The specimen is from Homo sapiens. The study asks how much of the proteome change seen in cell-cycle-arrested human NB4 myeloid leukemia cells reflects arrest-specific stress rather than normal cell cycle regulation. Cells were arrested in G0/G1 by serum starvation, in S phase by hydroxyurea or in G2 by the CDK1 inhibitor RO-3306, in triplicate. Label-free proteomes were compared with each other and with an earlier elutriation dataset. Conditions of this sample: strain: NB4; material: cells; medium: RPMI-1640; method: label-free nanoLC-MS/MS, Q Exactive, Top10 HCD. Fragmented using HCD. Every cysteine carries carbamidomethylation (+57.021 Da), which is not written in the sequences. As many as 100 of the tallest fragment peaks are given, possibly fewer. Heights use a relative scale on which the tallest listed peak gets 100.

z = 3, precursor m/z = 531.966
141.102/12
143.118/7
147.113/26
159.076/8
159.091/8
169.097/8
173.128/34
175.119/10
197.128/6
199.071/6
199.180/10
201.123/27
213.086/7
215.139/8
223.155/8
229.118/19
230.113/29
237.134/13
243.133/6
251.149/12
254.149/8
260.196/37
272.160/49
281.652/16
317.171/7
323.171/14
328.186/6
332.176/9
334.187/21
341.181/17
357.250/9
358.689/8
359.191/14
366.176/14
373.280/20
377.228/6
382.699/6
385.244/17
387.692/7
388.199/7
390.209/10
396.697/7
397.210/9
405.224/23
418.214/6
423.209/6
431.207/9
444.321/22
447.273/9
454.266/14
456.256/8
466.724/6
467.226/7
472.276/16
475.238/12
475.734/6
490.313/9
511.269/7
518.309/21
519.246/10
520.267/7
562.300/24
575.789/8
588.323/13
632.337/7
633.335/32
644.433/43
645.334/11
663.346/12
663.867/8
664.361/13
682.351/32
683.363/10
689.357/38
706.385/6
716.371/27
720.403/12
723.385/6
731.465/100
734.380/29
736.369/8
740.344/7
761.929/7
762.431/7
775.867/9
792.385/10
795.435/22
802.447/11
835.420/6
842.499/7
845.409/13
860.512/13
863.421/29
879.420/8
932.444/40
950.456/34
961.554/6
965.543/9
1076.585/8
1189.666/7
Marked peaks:
ion	m/z
y1 +K	147.113
y2 +I	260.196
y3 +L	373.280
y4 +A	444.321
y6 +IS	644.433
y7 +S	731.465
y8 +E	860.512
y9 +T	961.554
y10 +D	1076.585
y11 +I	1189.666
y12^2 +H	663.867
y14^2 +PV	761.929
b2 +AP	169.097
b4 +VH	405.224
b5 +I	518.309
b6 +D	633.335
b6^2	317.171
b7 +T	734.380
b8 +E	863.421
b9 +S	950.456
b9^2	475.734
b11^2 +IS	575.789
y8-H2O	842.499
y9-H2O^2	472.276
b7-H2O	716.371
b7-H2O^2	358.689
b8-H2O	845.409
b8-H2O^2	423.209
b9-H2O	932.444
b9-H2O^2	466.724
a2	141.102
a4	377.228
a5	490.313
a7	706.385
internal SA	159.076
internal SI-CO	173.128
internal PV	197.128
internal SI	201.123
internal HI-CO	223.155
internal ID	229.118
internal VH	237.134
internal HI	251.149
internal ISA-H2O	254.149
internal ISA	272.160
internal PVH	334.187
internal SISA	359.191
internal HID	366.176
internal ISAL	385.244
internal PVHI	447.273
internal HIDT	467.226
internal PVHID	562.300
internal PVHIDT	663.346
y14^2 isotope	762.431
Sequences that fit:
1. APVHIDTESISALIK, very strong, 99%
Formula: C71H120N18O23
Calculated monoisotopic mass: 1592.8774 Da
Share of listed intensity explained: 65%
Cleavages seen: 13 of 14
Protein match: Sister chromatid cohesion protein PDS5 homolog B (PDS5B, Q9NTI5)
Location: 609-623
Neutral mass: 1592.876 Da
Stretches of unproven order: I10-S11